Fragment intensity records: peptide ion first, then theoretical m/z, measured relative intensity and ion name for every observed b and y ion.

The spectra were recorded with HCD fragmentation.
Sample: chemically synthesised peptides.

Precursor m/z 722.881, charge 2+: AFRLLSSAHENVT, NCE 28
110.071, 5 "imm H"
120.066, 1 "y1"
219.113, 1 "b2"
219.134, 1 "y2"
333.177, 1 "y3"
375.214, 2 "b3"
462.219, 1 "y4"
488.298, 1 "b4"
492.275, 15 "b9^2"
556.796, 33 "b10^2"
599.278, 4 "y5"
601.382, 4 "b5"
613.817, 100 "b11^2"
613.828, 100 "y11^2"
663.352, 75 "b12^2"
670.315, 1 "y6"
687.362, 1 "y12^2"
688.414, 2 "b6"
757.348, 1 "y7"
775.446, 2 "b7"
844.380, 2 "y8"
846.483, 11 "b8"
957.464, 1 "y9"
983.542, 7 "b9"
1070.548, 1 "y10"
1112.585, 3 "b10"
1226.628, 1 "b11"
1226.649, 1 "y11"

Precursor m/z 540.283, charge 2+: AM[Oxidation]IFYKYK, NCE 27
147.113, 16 "y1"
219.080, 100 "b2"
310.176, 20 "y2"
332.164, 24 "b3"
374.705, 1 "y5^2"
431.247, 10 "y6^2"
438.271, 12 "y3"
467.231, 1 "b7^2"
479.232, 6 "b4"
504.765, 32 "y7^2"
601.334, 24 "y4"
642.296, 3 "b5"
748.403, 46 "y5"
770.391, 1 "b6"
861.487, 62 "y6"
933.454, 4 "b7"
1008.522, 1 "y7"

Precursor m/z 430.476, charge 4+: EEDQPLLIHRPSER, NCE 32
175.119, 16 "y1"
244.627, 1 "y4^2"
259.092, 2 "b2"
261.140, 2 "y6^3"
298.835, 2 "y7^3"
304.162, 1 "y2"
322.677, 5 "y5^2"
336.530, 1 "y8^3"
374.224, 1 "y9^3"
391.207, 35 "y6^2"
406.575, 17 "y10^3"
447.749, 51 "y7^2"
488.246, 17 "y4"
502.178, 6 "b4"
504.291, 100 "y8^2"
560.833, 42 "y9^2"
599.231, 2 "b5"
609.359, 41 "y10^2"
644.347, 1 "y5"
673.389, 3 "y11^2"
712.315, 1 "b6"
781.406, 1 "y6"

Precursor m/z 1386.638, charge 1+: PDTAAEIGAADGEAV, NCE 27
213.087, 4 "b2"
314.135, 14 "b3"
385.172, 15 "b4"
456.209, 25 "b5"
490.214, 3 "y5"
561.251, 6 "y6"
585.251, 100 "b6"
689.310, 15 "y8"
698.336, 75 "b7"
755.357, 19 "b8"
802.394, 24 "y9"
826.394, 42 "b9"
897.431, 28 "b10"
931.437, 8 "y10"
1002.474, 7 "y11"
1012.458, 43 "b11"
1069.480, 7 "b12"
1198.522, 33 "b13"
1269.559, 18 "b14"

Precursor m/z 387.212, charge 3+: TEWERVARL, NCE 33
132.102, 9 "y1"
231.098, 9 "b2"
288.203, 12 "y2"
307.708, 14 "y5^2"
359.240, 12 "y3"
372.230, 30 "y6^2"
458.309, 24 "y4"
465.269, 100 "y7^2"

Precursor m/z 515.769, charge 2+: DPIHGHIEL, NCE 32
132.102, 17 "y1"
213.087, 28 "b2"
261.145, 9 "y2"
326.171, 6 "b3"
329.159, 24 "b6^2"
353.188, 8 "y6^2"
374.229, 3 "y3"
385.701, 16 "b7^2"
409.730, 5 "y7^2"
450.222, 41 "b8^2"
458.256, 23 "y8^2"
463.230, 12 "b4"
511.287, 11 "y4"
520.251, 11 "b5"
568.309, 17 "y5"
657.310, 100 "b6"
705.368, 48 "y6"
770.394, 20 "b7"
818.452, 13 "y7"
899.437, 6 "b8"